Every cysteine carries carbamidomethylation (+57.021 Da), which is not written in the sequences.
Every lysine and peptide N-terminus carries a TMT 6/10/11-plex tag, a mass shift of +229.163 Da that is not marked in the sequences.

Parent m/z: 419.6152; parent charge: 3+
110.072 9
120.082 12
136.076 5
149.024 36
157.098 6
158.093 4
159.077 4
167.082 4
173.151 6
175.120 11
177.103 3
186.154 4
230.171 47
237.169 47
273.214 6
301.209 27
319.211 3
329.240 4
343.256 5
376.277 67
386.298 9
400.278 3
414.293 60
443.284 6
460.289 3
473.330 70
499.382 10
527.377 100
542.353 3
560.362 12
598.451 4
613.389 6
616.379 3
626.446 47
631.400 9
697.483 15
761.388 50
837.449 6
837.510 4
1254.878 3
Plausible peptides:
* ALLVASPK	99%
Theoretical neutral mass: 1255.8270 Da; Share of listed intensity explained: 74%; Bond coverage: 7 of 7; Precursor neutral mass: 1255.824 Da; Residues whose order the peaks leave open: none
Matched peaks:
mz,ion
376.277,y1
473.330,y2
237.169,y2(2+)
560.362,y3
631.400,y4
301.209,b1
414.293,b2
527.377,b3
626.446,b4
697.483,b5
542.353,y3-18
613.389,y4-18
273.214,a1
386.298,a2
499.382,a3
598.451,a4
159.077,internal-AS
230.171,whole tag

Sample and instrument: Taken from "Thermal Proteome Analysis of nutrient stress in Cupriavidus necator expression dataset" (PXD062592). Taxonomy: Cupriavidus necator H16. Sample conditions: strain: H16; material: cells. The sample was digested using trypsin. Instrument for these spectra: Q Exactive. Fragments with a clear isotope pattern were recalculated as singly charged ions.